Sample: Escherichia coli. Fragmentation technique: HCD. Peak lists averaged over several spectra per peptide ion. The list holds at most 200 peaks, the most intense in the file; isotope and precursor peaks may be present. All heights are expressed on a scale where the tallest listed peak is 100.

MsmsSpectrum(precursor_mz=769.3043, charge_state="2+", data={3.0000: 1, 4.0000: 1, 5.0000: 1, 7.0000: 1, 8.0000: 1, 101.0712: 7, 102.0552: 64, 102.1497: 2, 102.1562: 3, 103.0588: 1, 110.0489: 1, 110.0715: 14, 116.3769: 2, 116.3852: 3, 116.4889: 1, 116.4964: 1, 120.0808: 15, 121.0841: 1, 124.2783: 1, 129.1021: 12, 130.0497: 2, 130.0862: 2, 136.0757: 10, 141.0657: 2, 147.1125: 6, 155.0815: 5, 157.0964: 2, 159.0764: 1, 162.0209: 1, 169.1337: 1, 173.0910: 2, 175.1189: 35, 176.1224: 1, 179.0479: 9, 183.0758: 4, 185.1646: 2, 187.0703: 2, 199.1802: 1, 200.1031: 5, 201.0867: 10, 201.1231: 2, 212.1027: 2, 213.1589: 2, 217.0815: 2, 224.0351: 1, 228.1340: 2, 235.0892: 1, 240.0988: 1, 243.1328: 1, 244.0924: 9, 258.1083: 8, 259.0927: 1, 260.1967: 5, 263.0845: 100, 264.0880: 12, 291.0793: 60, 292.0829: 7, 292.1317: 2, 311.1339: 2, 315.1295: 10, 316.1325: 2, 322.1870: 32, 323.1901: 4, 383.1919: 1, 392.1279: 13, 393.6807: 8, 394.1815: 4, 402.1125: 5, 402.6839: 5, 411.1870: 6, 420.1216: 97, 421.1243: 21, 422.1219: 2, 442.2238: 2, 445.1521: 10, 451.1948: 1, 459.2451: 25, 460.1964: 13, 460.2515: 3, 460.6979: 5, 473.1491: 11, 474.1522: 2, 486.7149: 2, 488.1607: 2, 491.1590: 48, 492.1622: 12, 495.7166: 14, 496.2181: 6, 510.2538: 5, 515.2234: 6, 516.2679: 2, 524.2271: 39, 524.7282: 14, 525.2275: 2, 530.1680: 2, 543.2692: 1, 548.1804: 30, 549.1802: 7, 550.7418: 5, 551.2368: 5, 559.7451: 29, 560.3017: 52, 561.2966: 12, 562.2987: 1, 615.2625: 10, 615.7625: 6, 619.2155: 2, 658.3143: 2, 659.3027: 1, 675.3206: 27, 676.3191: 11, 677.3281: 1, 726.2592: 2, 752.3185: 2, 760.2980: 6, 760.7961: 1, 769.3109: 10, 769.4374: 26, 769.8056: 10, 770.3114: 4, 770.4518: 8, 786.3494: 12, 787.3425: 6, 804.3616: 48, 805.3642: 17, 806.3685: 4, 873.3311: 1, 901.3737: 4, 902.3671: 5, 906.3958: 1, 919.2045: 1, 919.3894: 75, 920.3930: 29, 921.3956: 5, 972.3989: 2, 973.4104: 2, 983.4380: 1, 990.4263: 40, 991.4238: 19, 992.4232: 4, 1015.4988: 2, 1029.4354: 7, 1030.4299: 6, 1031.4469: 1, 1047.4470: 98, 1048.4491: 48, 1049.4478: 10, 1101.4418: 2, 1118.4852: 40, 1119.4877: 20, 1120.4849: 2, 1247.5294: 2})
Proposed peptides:
- C[+39.9949]FEAGADEDTHFR (99%)
Mods: cyclised carbamidomethylation on C1 | Calculated monoisotopic mass: 1536.5940 Da | Bond coverage: 10 of 12 | Protein match: DNA-binding transcriptional dual regulator OxyR (oxyR, P0ACQ4) | Residues: 208-220 | Order not shown by the fragments: C1-F2, D9-T10
Annotated peaks:
175.12 y1+
322.19 y2+
459.25 y3+
675.32 y5+
804.36 y6+
402.68 y6++
919.39 y7+
460.20 y7++
990.43 y8+
495.72 y8++
1047.45 y9+
524.23 y9++
1118.49 y10+
559.75 y10++
1247.53 y11+
291.08 b2+
420.12 b3+
491.16 b4+
548.18 b5+
619.22 b6+
442.22 y3-NH3+
543.27 y4-NH3+
786.35 y6-H2O+
787.34 y6-NH3+
393.68 y6-H2O++
901.37 y7-H2O+
902.37 y7-NH3+
451.19 y7-H2O++
486.71 y8-H2O++
1029.44 y9-H2O+
515.22 y9-H2O++
550.74 y10-H2O++
551.24 y10-NH3++
615.26 y11-H2O++
402.11 b3-H2O+
473.15 b4-H2O+
530.17 b5-H2O+
263.08 a2+
392.13 a3+
760.30 p-H2O++
769.31 p++
159.08 internal AD-CO
173.09 internal EA-CO
183.08 internal EA-H2O
187.07 internal AD
200.10 internal AGA
201.09 internal EA
217.08 internal DT
240.10 internal EAG-H2O
244.09 internal GAD
258.11 internal EAG
315.13 internal AGAD
102.06 immonium E
110.07 immonium H
120.08 immonium F
103.06 immonium E M+1
121.08 immonium F M+1
176.12 y1+ M+1
264.09 a2+ M+1
292.08 b2+ M+1
316.13 internal AGAD M+1
323.19 y2+ M+1
394.18 y6-H2O++ M+1
421.12 b3+ M+1
422.12 b3+ M+2
460.25 y3+ M+1
460.70 y7++ M+1
474.15 b4-H2O+ M+1
492.16 b4+ M+1
496.22 y8++ M+1
524.73 y9++ M+1
525.23 y9++ M+2
549.18 b5+ M+1
615.76 y11-H2O++ M+1
676.32 y5+ M+1
677.33 y5+ M+2
760.80 p-H2O++ M+1
769.81 p++ M+1
770.31 p++ M+2
805.36 y6+ M+1
806.37 y6+ M+2
920.39 y7+ M+1
921.40 y7+ M+2
991.42 y8+ M+1
992.42 y8+ M+2
1030.43 y9-H2O+ M+1
1031.45 y9-H2O+ M+2
1048.45 y9+ M+1
1049.45 y9+ M+2
1119.49 y10+ M+1
1120.48 y10+ M+2